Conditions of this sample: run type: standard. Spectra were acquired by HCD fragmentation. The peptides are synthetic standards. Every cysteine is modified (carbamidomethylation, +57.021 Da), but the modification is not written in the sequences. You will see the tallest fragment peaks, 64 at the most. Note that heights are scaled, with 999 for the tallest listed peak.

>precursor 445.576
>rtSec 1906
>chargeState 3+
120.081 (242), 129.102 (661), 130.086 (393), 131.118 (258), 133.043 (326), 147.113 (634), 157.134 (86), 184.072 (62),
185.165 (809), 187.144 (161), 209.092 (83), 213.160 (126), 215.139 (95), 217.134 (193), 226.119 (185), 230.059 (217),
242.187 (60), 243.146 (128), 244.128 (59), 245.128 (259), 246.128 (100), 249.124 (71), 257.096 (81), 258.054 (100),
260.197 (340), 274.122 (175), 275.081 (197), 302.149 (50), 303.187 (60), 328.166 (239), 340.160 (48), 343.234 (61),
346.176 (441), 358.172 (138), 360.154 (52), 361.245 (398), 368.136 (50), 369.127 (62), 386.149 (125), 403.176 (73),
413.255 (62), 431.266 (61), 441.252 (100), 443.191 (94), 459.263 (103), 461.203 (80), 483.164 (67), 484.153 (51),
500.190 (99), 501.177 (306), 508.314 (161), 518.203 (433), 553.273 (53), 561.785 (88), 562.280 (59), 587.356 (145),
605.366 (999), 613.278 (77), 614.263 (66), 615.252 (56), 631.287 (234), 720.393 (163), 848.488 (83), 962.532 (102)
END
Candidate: VLCNKDPFTLK
Reliability: 99%
Other candidates: none
Elemental formula: C60H99N15O17S
Calculated mass: 1333.7064 Da
Observed mass: 1333.706 Da
Residues whose order the peaks leave open: V1-L2
Assignments: 120.081: F immonium, 129.102: y1-H2O, 130.086: y1-NH3, 133.043: C(cam) immonium, 147.113: y1, 185.165: a2, 187.144: int(TL-CO), 213.160: b2, 215.139: int(TL), 217.134: int(PF-CO), 242.187: y2-H2O, 243.146: int(NK), 244.128: int(KD), 245.128: int(PF), 246.128: int(LC-CO), 249.124: int(FT), 260.197: y2, 274.122: int(LC), 275.081: int(CN), 303.187: y5++, 328.166: int(PFT-H2O), 343.234: y3-H2O, 346.176: int(PFT), 358.172: int(NKD), 360.154: int(DPF), 361.245: y3, 403.176: int(CNK), 459.263: int(PFTL), 461.203: int(DPFT), 508.314: y4, 518.203: int(CNKD), 553.273: y9-NH3++, 561.785: y9++, 587.356: y5-H2O, 605.366: y5, 720.393: y6, 848.488: y7, 962.532: y8